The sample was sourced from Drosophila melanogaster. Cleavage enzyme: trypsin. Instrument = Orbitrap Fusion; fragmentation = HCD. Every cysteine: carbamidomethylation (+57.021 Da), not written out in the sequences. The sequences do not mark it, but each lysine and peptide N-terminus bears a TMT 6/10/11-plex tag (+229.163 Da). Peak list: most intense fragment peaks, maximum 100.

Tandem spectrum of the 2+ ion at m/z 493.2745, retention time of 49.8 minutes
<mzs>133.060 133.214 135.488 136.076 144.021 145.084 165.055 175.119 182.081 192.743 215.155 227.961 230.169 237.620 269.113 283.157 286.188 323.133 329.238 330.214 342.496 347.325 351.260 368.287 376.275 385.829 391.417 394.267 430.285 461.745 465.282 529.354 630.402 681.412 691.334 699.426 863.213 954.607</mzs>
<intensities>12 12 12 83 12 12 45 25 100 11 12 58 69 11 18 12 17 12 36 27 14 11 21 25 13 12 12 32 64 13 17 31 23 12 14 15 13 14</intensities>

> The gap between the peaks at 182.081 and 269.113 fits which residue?
Spacing 87.032 -> serine (S), residue mass 87.032.

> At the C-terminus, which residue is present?
Tyrosine (Y)

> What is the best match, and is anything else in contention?
VTVTSSY
Chance of being right: 99%

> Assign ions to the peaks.
182.081 = y1+, 136.076 = Imm-Y, 230.169 = tag ion, 430.285 = b2+, 329.238 = b1+, 529.354 = b3+, 630.402 = b4+, 269.113 = y2+, 699.426 = b5-H2O+

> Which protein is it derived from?
Protein shuttle craft (stc, P40798), residues 134 to 140.

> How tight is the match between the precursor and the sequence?
The deviation from the calculated m/z of 493.2738 is +1.4 ppm.

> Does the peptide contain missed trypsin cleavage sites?
There are none.

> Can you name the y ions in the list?
y1 and y2.